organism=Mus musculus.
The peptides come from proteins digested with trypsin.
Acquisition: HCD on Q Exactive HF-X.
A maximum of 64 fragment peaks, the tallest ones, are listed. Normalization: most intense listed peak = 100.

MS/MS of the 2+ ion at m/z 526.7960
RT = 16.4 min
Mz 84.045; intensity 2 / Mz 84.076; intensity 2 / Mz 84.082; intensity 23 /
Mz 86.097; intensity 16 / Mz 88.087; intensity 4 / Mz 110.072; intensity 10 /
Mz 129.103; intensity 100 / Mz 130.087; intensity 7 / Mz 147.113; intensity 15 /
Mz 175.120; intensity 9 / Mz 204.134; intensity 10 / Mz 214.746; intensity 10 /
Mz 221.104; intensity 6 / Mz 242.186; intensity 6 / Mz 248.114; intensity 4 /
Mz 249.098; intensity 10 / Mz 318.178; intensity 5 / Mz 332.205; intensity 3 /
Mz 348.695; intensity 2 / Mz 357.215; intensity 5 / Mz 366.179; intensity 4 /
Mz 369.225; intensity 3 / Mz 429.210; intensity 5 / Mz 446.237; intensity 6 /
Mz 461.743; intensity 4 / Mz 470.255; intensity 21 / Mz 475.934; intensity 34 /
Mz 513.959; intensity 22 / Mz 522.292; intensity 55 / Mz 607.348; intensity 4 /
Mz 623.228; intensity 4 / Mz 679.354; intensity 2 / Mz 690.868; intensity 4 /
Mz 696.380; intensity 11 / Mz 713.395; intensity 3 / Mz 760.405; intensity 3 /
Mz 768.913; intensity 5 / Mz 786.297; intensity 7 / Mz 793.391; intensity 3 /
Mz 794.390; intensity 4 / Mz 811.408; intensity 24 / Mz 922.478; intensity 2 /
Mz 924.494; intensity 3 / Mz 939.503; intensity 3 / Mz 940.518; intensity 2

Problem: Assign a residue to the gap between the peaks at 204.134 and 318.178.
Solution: The interval measures 114.044 and matches asparagine (N), residue mass 114.043.

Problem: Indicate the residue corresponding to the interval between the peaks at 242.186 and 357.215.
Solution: The step is 115.029; aspartate (D) has residue mass 115.027 and matches it.

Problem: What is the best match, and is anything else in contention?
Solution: IKDHLQNGK (99%)

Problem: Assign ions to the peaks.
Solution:
147.113	y1+
204.134	y2+
318.178	y3+
446.237	y4+
696.380	y6+
348.695	y6++
811.408	y7+
939.503	y8+
470.255	y8++
242.186	b2+
357.215	b3+
129.103	y1-H2O+
130.087	y1-NH3+
429.210	y4-NH3+
679.354	y6-NH3+
793.391	y7-H2O+
922.478	y8-NH3+
461.743	y8-NH3++
366.179	DHL internal
84.045	imm(Q-NH3)
84.082	imm(K-NH3)
86.097	imm(L/I)
110.072	imm(H)